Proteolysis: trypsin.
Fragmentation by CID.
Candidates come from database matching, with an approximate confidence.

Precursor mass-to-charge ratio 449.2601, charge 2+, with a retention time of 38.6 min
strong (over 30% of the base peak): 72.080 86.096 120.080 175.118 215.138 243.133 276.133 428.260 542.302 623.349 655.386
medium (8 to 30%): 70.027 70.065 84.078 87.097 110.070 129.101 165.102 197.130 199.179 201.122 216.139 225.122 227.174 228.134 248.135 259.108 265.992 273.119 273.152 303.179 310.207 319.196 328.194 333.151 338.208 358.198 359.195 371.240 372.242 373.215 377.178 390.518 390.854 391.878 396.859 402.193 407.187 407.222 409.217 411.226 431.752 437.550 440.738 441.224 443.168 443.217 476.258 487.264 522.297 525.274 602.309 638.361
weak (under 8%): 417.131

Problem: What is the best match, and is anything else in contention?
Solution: ELLNGPVR (confidence 0.99)

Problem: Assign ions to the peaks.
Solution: 70.07 is immonium P; 72.08 is immonium V; 86.10 is immonium L/I; 175.12 is y1; 199.18 is int(LL-CO); 215.14 is a2; 216.14 is a2 isotope; 225.12 is b2-H2O; 227.17 is int(LL); 228.13 is int(LN); 243.13 is b2; 328.19 is y6++; 338.21 is b3-H2O; 371.24 is y3; 428.26 is y4; 525.27 is y5-NH3; 542.30 is y5; 638.36 is y6-NH3; 655.39 is y6
Apparently also in the isolation window: FQTIAYR, charge 2, m/z 449.75; its peaks: 276.13 is b2; 377.18 is b3; 409.22 is y3; 522.30 is y4; 623.35 is y5